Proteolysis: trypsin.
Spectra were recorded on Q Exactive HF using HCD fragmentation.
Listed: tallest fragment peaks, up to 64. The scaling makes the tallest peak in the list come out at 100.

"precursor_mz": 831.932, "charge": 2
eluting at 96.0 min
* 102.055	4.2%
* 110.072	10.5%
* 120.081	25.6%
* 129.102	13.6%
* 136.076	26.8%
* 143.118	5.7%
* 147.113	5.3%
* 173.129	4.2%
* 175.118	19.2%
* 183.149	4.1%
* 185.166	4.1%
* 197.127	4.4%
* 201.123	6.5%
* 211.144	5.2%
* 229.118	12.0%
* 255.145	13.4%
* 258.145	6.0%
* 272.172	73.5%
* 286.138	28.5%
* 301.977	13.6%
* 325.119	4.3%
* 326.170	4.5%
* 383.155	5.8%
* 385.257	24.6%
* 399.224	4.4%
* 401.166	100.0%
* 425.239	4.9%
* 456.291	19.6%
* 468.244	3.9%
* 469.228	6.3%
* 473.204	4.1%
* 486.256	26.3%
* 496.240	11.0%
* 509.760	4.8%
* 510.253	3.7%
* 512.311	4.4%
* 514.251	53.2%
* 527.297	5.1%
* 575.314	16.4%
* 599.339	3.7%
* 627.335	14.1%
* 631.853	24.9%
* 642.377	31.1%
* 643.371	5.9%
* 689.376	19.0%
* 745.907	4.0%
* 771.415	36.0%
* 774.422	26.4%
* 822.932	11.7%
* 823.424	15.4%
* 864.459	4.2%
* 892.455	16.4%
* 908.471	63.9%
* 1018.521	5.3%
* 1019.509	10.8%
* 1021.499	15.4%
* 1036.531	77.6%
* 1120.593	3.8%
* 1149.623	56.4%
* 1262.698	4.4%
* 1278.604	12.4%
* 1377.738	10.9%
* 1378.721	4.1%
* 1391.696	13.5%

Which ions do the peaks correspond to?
{"y1": 175.118, "y2": 272.172, "y3": 385.257, "y4": 456.291, "y5": 642.377, "y6": 771.415, "y7": 908.471, "y8": 1036.531, "y9": 1149.623, "y9++": 575.314, "y10": 1262.698, "y10++": 631.853, "y11": 1377.738, "y11++": 689.376, "y12++": 745.907, "y13++": 774.422, "b3": 286.138, "b4": 401.166, "b5": 514.251, "b6": 627.335, "b8": 892.455, "b9": 1021.499, "b11": 1278.604, "b12": 1391.696, "y2-NH3": 255.145, "y8-H2O": 1018.521, "y8-NH3": 1019.509, "y8-H2O++": 509.760, "y8-NH3++": 510.253, "b4-H2O": 383.155, "b5-H2O": 496.240, "a3": 258.145, "a5": 486.256, "a6": 599.339, "a8": 864.459, "prec-H2O++": 822.932, "prec-NH3++": 823.424, "internal LP-CO": 183.149, "internal LD-CO": 201.123, "internal LP": 211.144, "internal LD": 229.118, "internal GLDI": 399.224, "imm E": 102.055, "imm H": 110.072}

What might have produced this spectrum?
1) DGLDIIQHEWALPR | 99%